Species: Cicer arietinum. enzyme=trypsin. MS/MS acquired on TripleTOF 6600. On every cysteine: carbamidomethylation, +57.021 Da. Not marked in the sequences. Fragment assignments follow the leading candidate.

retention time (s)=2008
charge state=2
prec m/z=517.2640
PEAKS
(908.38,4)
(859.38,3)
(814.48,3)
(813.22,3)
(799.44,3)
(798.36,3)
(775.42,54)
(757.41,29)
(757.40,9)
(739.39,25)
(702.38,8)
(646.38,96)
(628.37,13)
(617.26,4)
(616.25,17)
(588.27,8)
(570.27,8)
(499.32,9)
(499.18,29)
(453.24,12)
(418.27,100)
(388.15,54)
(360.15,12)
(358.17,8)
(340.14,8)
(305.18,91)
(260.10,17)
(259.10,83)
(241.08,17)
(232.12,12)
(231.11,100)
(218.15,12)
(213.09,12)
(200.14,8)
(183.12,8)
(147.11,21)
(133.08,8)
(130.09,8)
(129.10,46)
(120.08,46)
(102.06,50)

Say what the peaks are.
imm. E 102.06, imm. F 120.08, y1-H2O 129.10, y1-NH3 130.09, y1 147.11, y2 218.15, a2 231.11, b2 259.10, y3 305.18, a3 360.15, b3 388.15, y4 418.27, y8-NH3²⁺ 453.24, b4-H2O 499.18, y5-H2O 499.32, y6-H2O 628.37, y6 646.38, y7-H2O 757.41, y7 775.42, b7-H2O 798.36

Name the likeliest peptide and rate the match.
#1 (pyro)-QFEEVLSAK (prob. 99%)